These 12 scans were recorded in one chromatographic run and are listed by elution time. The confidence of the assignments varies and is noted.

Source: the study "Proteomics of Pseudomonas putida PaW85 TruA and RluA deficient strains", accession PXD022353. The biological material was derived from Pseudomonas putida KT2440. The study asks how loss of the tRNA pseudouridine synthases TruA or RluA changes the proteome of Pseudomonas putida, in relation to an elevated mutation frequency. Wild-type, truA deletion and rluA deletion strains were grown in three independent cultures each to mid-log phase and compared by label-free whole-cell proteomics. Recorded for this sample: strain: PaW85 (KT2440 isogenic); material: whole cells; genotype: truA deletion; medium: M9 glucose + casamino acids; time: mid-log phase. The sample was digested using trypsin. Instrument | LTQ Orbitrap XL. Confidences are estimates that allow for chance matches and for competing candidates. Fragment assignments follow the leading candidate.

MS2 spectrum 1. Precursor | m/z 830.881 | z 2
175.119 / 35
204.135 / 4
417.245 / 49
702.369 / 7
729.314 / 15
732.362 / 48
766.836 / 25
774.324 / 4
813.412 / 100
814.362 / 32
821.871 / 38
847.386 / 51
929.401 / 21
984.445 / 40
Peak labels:
  204.135 y2+
  732.362 y7+
  847.386 y8+
  984.445 y9+
  814.362 b7+
  929.401 b8+
  729.314 b13++
  821.871 precursor-H2O++
First choice: LGYDEVHN(deam)ARGEDGK, probability 90%
Molecular formula: C69H105N21O27; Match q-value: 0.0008; Species: Pseudomonas putida

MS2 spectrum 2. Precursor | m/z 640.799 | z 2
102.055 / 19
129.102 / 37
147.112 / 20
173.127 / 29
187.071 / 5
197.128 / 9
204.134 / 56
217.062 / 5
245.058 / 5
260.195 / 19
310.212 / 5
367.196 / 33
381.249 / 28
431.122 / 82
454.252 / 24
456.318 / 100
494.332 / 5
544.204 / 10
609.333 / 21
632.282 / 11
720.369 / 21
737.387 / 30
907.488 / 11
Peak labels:
  147.112 y1+
  204.134 y2+
  367.196 y3+
  609.333 y5+
  737.387 y6+
  907.488 y8+
  454.252 y8++
  245.058 b2+
  431.122 b4+
  544.204 b5+
  129.102 y1-H2O+
  720.369 y6-NH3+
  217.062 a2+
  632.282 precursor-NH3++
  187.071 EG internal
  102.055 imm(E)
First choice: C(pyrocam)TEGLQNKYGK, probability 75%; another sequence or form, probability 25%

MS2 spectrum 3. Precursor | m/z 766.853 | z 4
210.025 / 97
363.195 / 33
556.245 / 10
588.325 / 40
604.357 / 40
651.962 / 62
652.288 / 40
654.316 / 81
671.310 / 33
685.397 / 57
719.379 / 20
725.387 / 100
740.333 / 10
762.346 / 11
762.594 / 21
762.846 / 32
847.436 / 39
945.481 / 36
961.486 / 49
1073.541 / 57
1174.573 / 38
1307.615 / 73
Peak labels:
  604.357 y5+
  719.379 y6+
  847.436 y8+
  961.486 y9+
  588.325 b6+
  725.387 b7+
  363.195 b7++
  671.310 b12++
  556.245 b15+++
  762.346 precursor-NH3++++
  762.594 precursor-NH3++++ isotope
  762.846 precursor-NH3++++ 2nd isotope
First choice: RAGFVGHPMQMEHMGFGTMNGADGRPFK selected as M+1, probability 85%; another sequence or form, probability 15%
Molecular formula: C132H199N41O36S4; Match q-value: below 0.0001; Species: Pseudomonas putida

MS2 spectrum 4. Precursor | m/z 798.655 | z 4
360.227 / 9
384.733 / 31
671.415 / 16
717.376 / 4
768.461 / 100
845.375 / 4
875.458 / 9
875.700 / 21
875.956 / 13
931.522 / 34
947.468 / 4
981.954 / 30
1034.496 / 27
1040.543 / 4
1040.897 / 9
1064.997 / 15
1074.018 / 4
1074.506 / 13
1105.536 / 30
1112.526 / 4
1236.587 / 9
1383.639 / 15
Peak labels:
  768.461 y7+
  384.733 y7++
  931.522 y8+
  845.375 b9+
  981.954 b19++
  1064.997 b21-H2O++
First choice: FPN(deam)GNAAATPFVDKDITSDPSIYPPAEVKK selected as M+1, probability 50%; FPNGN(deam)AAATPFVDKDITSDPSIYPPAEVKK selected as M+1, probability 10%; another sequence or form, probability 40%

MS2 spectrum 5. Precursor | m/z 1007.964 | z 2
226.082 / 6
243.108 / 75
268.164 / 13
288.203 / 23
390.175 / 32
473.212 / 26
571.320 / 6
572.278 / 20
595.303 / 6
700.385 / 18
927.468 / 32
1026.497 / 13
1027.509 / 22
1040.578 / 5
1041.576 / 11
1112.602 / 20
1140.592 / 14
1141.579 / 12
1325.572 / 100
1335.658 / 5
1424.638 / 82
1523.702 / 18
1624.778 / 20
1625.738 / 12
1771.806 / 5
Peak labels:
  595.303 y4+
  1325.572 y11+
  1424.638 y12+
  1523.702 y13+
  1624.778 y14+
  1771.806 y15+
  243.108 b2+
  390.175 b3+
  226.082 b2-NH3+
  473.212 b4-H2O+
  572.278 b5-H2O+
First choice: NQFTVVGDDDQSIYAWR selected as M+1, probability 90%
Molecular formula: C89H128N24O30; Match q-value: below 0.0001; Species: Pseudomonas putida

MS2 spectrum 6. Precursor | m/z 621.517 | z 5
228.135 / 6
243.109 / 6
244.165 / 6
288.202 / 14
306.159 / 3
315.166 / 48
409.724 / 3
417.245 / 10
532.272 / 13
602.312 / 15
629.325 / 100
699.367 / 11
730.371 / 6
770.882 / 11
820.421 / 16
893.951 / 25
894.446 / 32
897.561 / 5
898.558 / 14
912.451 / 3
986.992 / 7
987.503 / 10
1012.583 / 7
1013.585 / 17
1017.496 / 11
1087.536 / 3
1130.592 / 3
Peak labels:
  288.202 y2+
  417.245 y3+
  532.272 y4+
  629.325 y5+
  315.166 y5++
  730.371 y6+
  770.882 y13++
  820.421 y14++
  893.951 y15++
  986.992 y16++
  602.312 b6+
  699.367 b7+
  1017.496 b10+
  1130.592 b11+
  306.159 y5-H2O++
  228.135 NI internal
  894.446 y15++ isotope
First choice: SGTLKDPFGNIWFVSTHKEDLTPDEIR selected as M+1, probability 99%
Molecular formula: C140H212N36O44; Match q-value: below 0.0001; Species: Pseudomonas putida

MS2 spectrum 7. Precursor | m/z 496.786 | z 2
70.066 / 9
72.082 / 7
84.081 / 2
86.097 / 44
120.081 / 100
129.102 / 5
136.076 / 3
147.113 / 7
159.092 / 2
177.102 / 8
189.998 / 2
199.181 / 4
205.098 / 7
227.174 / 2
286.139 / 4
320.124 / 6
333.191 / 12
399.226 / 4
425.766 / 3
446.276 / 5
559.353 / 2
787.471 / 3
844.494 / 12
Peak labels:
  147.113 y1+
  333.191 y2+
  446.276 y3+
  787.471 y6+
  844.494 y7+
  205.098 b2+
  320.124 b3+
  129.102 y1-H2O+
  177.102 a2+
  199.181 LI-CO internal
  227.174 LI internal
  286.139 GDL internal
  399.226 GDLI internal
  84.081 imm(K-NH3)
  86.097 imm(L/I)
  120.081 imm(F)
  159.092 imm(W)
First choice: FGDLILWK selected as M+1, probability 99%
Molecular formula: C50H74N10O11; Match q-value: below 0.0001; Species: Pseudomonas putida

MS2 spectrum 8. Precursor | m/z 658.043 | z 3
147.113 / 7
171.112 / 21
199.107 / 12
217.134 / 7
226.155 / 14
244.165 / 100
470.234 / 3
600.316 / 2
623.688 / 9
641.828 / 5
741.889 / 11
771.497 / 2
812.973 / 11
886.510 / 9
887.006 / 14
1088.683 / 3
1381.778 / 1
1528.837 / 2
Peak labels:
  147.113 y1+
  244.165 y2+
  771.497 y7+
  812.973 y16++
  886.510 y17++
  623.688 y18+++
  199.107 b2+
  470.234 b10++
  600.316 b12++
  226.155 y2-H2O+
  641.828 b13-H2O++
  741.889 b15-H2O++
  171.112 a2+
  887.006 y17++ isotope
First choice: TPFGGTIAHGFLTLSLIPK selected as M+2, probability 90%
Molecular formula: C94H148N22O24; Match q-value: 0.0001; Species: Pseudomonas putida

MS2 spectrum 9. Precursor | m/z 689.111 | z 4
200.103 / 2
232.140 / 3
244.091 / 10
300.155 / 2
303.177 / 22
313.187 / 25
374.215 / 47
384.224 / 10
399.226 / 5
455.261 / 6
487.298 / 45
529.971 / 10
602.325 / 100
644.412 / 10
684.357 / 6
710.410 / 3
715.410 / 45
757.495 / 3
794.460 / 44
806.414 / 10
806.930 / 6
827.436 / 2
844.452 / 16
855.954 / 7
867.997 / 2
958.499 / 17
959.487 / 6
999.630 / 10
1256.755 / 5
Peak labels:
  232.140 y2+
  303.177 y3+
  374.215 y4+
  487.298 y5+
  602.325 y6+
  715.410 y7+
  844.452 y8+
  958.499 y9+
  313.187 b3+
  384.224 b4+
  455.261 b5+
  684.357 precursor-H2O++++
  200.103 QA internal
  244.091 NE internal
  300.155 DAL internal
First choice: ALQAAADALDAARAELTAANELDLAAGR selected as M+1, probability 90%
Molecular formula: C115H194N36O42; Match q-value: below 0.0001; Species: Pseudomonas putida

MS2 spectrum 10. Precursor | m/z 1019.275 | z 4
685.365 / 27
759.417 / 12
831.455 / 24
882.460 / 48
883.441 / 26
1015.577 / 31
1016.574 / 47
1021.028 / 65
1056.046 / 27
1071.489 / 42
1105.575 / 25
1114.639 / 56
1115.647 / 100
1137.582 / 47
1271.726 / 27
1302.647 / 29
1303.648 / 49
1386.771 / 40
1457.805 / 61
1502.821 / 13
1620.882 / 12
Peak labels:
  1502.821 y13+
  882.460 y16++
  1056.046 y19++
  1137.582 y20++
  1302.647 y24++
  1105.575 y32+++
  759.417 b8+
First choice: TGVSLSTLGPGATN(deam)LVTASAYAYLGGM(ox)PMMMITGQKPIKK selected as M+1, probability 30%; TGVSLSTLGPGATNLVTASAYAYLGGM(ox)PMMMITGQKPIKK selected as M+2, probability 25%; another sequence or form, probability 45%
The extra dalton could be deamidation or an isotope peak.

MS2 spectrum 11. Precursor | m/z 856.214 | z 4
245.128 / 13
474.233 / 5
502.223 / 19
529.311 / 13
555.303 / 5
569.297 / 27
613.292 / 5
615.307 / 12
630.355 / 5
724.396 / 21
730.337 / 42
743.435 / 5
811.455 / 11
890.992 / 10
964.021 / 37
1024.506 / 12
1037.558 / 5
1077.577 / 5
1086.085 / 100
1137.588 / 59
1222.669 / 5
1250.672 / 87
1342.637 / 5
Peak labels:
  529.311 y4+
  630.355 y5+
  743.435 y6+
  811.455 y14++
  964.021 y17++
  1037.558 y18++
  1086.085 y19++
  724.396 y19+++
  1024.506 b10+
  1137.588 b11+
  569.297 b11++
  1250.672 b12+
  1077.577 y19-NH3++
  1222.669 a12+
  245.128 PF internal
First choice: ADGLERVPEGLLPFFGTPVHAFDLVLTPERK selected as M+1, probability 90%
Molecular formula: C159H246N40O44; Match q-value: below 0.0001; Species: Pseudomonas putida

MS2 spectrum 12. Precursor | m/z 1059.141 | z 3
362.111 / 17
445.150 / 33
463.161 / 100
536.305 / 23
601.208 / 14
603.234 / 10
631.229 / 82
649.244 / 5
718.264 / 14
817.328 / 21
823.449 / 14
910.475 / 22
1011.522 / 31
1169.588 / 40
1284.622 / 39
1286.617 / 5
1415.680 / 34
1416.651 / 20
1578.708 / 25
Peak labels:
  536.305 y4+
  823.449 y7+
  910.475 y8+
  1011.522 y9+
  1169.588 y11+
  1284.622 y12+
  1415.680 y13+
  1578.708 y14+
  362.111 b3+
  463.161 b4+
  649.244 b5+
  445.150 b4-H2O+
  631.229 b5-H2O+
  718.264 b6-H2O+
  817.328 b7-H2O+
First choice: C(pyrocam)FATWSVFDLMQQYMDGTTSSSLFELK, probability 40%; another sequence or form, probability 60%